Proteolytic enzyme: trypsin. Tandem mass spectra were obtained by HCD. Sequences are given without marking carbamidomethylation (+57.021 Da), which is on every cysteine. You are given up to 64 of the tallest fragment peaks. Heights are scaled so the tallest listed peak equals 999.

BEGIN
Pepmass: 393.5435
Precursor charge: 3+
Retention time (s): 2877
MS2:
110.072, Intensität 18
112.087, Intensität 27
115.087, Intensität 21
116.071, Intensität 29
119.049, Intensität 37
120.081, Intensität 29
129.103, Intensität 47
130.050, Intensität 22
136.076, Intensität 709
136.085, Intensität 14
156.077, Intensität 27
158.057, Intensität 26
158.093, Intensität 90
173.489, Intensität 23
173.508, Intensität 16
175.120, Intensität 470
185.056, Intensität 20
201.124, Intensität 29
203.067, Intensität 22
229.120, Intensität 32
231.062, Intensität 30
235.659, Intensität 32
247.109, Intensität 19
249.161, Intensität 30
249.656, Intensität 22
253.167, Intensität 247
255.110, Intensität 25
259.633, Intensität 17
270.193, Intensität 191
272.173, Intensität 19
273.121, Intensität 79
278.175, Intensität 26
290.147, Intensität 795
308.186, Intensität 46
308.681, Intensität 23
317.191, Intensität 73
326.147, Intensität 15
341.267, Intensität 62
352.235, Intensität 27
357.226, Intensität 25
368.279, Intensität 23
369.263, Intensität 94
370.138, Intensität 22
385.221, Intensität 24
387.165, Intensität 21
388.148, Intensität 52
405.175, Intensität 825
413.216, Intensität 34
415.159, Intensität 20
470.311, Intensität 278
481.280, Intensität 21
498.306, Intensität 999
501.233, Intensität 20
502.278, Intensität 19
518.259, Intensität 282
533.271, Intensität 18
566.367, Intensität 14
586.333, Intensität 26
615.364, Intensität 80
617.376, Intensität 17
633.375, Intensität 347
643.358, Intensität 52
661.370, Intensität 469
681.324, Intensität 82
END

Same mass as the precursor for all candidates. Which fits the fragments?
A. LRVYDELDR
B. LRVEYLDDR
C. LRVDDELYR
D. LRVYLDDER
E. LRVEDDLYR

Answer: B

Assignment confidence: near certain
Interpreted peaks:
112.087	R-NH3 immonium
136.076	Y immonium
158.093	y1-NH3
175.120	y1
201.124	int VE-CO
203.067	int DD-CO
229.120	int VE
231.062	int DD
249.656	b4++
253.167	b2-NH3
259.633	y4++
270.193	b2
273.121	y2-NH3
290.147	y2
341.267	a3
352.235	b3-NH3
369.263	b3
385.221	int RVE
387.165	y3-H2O
388.148	y3-NH3
405.175	y3
470.311	a4
481.280	b4-NH3
498.306	b4
501.233	y4-NH3
518.259	y4
533.271	y8++
633.375	a5
643.358	b5-H2O
661.370	b5
681.324	y5